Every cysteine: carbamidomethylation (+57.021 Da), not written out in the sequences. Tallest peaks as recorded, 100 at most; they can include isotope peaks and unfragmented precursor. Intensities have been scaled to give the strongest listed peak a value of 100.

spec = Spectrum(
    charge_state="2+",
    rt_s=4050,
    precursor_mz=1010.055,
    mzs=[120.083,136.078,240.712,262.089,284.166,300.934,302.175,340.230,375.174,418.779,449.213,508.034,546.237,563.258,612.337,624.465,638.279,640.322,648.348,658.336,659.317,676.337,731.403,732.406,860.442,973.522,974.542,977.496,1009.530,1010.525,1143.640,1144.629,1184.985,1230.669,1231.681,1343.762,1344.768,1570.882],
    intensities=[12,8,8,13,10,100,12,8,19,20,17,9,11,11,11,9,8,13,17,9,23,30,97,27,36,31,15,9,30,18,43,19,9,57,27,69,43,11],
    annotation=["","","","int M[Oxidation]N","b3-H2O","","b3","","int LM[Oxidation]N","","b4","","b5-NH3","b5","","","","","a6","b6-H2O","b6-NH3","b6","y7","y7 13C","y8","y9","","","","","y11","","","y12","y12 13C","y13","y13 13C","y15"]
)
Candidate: STLM[Oxidation]NILSGLLEPTSGEIK (prob. 99%)
Molecular formula: C87H151N21O31S | Calculated mass: 2018.0606 Da | Neutral mass: 2018.095 Da | Order taken from the database: S1-L3, G9-L10, P13-K19

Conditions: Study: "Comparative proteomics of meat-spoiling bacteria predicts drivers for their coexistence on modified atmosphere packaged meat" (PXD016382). Conditions of this sample: material: bacterial cells; medium: meat simulation medium; time: exponential growth phase. For digestion, trypsin was used. Instrument: Q Exactive HF-X; fragmentation: HCD.